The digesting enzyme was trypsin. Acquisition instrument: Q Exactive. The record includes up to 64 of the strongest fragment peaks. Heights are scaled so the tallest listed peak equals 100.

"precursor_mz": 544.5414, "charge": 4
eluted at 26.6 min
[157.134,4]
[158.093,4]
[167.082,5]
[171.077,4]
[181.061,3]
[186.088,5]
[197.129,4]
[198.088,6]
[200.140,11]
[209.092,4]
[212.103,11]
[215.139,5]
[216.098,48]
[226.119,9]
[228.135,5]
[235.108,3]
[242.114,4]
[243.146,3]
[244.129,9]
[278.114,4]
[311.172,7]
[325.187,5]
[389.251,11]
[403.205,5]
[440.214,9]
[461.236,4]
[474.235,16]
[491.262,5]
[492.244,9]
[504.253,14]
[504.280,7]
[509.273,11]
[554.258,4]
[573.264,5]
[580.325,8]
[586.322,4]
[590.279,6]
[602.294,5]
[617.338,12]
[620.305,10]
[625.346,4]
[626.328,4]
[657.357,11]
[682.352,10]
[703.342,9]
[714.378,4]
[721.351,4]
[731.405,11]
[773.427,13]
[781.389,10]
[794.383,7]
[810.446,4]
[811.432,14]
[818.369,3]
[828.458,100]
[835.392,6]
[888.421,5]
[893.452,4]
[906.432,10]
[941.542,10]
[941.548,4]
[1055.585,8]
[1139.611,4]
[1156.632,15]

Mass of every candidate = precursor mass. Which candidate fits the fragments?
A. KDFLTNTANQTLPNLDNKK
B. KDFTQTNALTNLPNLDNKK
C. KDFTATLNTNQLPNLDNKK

Candidate B: KDFTQTNALTNLPNLDNKK. Matching the b and y ions to the spectrum gives 6 for A, 13 for B and 7 for C.

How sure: almost certain, 99%
Ion assignments: internal-NA-CO (158.09), internal-NA (186.09), internal-LT-H2O (197.13), internal-TN-H2O (198.09), internal-NL-CO (200.14), internal-PN (212.10), internal-LT (215.14), internal-TN (216.10), b2-H2O (226.12), internal-NL (228.14), internal-NK (243.15), b2 (244.13), internal-NLP (325.19), y3 (389.25), internal-PNLD (440.21), b4-H2O (474.24), b4 (492.24), y4 (504.28), internal-PNLDN (554.26), b5-H2O (602.29), b5 (620.31), internal-PNLDNK (682.35), b6-H2O (703.34), y6-NH3 (714.38), b6 (721.35), y6 (731.41), y7-H2O (810.45), y7-NH3 (811.43), b7-NH3 (818.37), y7 (828.46), b7 (835.39), b8-H2O (888.42), b8 (906.43), y8 (941.54), y9 (1055.59), y10-NH3 (1139.61), y10 (1156.63)